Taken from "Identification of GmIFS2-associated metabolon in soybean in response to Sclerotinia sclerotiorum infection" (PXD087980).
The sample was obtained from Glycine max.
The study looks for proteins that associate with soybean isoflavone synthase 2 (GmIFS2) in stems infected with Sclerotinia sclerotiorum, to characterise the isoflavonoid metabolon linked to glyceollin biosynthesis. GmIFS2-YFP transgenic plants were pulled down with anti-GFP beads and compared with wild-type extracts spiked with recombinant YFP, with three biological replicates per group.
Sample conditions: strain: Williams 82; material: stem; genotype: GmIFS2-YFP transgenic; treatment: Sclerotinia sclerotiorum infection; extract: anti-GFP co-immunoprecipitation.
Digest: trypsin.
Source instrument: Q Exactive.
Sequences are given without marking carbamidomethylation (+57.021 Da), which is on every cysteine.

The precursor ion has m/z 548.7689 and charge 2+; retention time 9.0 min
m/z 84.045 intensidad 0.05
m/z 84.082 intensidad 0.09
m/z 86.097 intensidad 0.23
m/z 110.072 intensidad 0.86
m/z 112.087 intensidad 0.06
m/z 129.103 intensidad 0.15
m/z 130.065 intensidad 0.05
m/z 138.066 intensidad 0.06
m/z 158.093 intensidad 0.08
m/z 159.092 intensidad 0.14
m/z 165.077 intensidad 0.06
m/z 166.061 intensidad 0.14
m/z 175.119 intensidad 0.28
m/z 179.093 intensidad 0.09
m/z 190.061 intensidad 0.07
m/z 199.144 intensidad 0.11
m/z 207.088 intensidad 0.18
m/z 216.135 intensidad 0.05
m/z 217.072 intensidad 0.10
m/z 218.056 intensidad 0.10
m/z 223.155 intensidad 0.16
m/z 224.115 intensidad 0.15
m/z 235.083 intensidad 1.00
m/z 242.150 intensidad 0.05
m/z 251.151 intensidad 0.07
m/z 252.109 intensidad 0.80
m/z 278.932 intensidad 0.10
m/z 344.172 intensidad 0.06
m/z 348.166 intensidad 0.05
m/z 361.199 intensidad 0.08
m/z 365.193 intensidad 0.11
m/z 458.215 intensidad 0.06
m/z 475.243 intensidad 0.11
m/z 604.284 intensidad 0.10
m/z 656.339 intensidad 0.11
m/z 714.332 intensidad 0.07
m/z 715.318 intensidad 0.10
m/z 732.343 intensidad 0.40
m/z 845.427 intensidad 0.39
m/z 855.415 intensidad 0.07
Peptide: NHIQENWR
Confidence in the match: confident, 99%
Modified residues: none | Chemical formula: C47H69N17O14 | Calculated mass: 1095.5210 Da | Error: +2.1 ppm | Intensity explained: 78% | Backbone bonds with an ion: 6 of 7 | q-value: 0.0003 | Order not shown by the fragments: N1-H2
Peak identities: 84.045 E-18 immonium, 86.097 L/I immonium, 110.072 H immonium, 112.087 R-17 immonium, 158.093 y1-17, 159.092 W immonium, 175.119 y1, 223.155 int(HI-28), 224.115 a2, 235.083 b2-17, 242.150 int(IQ), 251.151 int(HI), 252.109 b2, 344.172 y2-17, 348.166 b3-17, 361.199 y2, 365.193 b3, 458.215 y3-17, 475.243 y3, 604.284 y4, 714.332 y5-18, 715.318 y5-17, 732.343 y5, 845.427 y6